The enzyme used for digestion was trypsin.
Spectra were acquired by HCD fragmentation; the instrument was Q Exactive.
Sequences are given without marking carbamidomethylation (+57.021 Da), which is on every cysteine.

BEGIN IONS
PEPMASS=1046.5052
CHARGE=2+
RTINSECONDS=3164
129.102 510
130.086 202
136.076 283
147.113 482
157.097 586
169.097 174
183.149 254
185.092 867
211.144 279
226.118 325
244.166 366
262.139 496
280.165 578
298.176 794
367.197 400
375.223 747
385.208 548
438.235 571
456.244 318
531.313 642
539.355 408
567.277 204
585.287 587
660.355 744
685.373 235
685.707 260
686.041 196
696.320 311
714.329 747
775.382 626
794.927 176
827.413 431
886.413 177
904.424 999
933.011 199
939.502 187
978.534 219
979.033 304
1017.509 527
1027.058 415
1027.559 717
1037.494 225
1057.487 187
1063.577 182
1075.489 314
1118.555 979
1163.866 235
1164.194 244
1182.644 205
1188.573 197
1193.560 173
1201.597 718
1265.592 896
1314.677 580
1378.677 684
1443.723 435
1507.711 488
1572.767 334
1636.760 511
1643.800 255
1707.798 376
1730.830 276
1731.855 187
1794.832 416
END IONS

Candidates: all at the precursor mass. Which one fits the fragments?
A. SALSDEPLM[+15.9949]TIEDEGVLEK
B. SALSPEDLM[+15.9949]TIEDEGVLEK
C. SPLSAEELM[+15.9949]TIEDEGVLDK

Option C. Matched b and y ions: 1 for A, 5 for B and 24 for C.

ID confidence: almost certain, 99%
Explained peaks:
129.10	y1-H2O
130.09	y1-NH3
147.11	y1
157.10	a2
183.15	internal PL-CO
185.09	b2
211.14	internal PL
262.14	y2
280.17	b3-H2O
298.18	b3
367.20	b4-H2O
375.22	y3
385.21	b4
438.24	b5-H2O
456.24	b5
531.31	y5
567.28	b6-H2O
585.29	b6
660.36	y6
696.32	b7-H2O
714.33	b7
775.38	y7
827.41	b8
886.41	y8-H2O
904.42	y8
1017.51	y9
1037.49	p-H2O²⁺
1057.49	b10-H2O
1075.49	b10
1118.56	y10
1188.57	b11
1201.60	y11-CH4SO
1265.59	y11
1314.68	y12-CH4SO
1378.68	y12
1443.72	y13-CH4SO
1507.71	y13
1572.77	y14-CH4SO
1636.76	y14
1643.80	y15-CH4SO
1707.80	y15
1730.83	y16-CH4SO
1794.83	y16